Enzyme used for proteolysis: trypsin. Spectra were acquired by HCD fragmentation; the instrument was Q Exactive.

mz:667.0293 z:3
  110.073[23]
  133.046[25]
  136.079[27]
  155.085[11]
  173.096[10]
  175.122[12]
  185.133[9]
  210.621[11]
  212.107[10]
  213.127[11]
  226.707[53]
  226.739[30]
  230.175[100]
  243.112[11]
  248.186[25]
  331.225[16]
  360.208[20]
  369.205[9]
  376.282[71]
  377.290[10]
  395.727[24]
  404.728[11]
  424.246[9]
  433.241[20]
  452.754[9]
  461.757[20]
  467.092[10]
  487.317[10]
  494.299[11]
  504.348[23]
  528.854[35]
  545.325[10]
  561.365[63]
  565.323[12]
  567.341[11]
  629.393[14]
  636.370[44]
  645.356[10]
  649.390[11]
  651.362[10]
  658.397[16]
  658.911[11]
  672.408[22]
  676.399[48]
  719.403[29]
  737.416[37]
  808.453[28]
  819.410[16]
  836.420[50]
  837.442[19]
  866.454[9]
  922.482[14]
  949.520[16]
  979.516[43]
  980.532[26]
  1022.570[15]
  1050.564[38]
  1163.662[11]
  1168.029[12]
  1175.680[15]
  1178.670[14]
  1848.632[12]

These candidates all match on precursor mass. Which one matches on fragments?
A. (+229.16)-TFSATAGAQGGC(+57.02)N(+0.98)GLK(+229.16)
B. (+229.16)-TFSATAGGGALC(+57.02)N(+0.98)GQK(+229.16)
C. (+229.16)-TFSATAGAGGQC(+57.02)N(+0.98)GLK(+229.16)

Chosen: B ((+229.16)-TFSATAGGGALC(+57.02)N(+0.98)GQK(+229.16)). Matched b and y ions: 6 for A, 15 for B and 8 for C.

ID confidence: very high
Fragment annotation: 133.046 Imm-C(cam), 155.085 int(AT-18), 173.096 int(AT), 185.133 int(AL), 230.175 intact tag, 243.112 int(AGGG), 331.225 b1, 376.282 y1, 377.290 y1 iso1, 487.317 y2-17, 504.348 y2, 561.365 y3, 565.323 b3, 636.370 b4, 676.399 y4, 719.403 b5-18, 737.416 b5, 808.453 b6, 819.410 y5-17, 836.420 y5, 922.482 b8, 949.520 y6, 979.516 b9, 980.532 b9 iso1, 1022.570 a10, 1050.564 b10, 1163.662 b11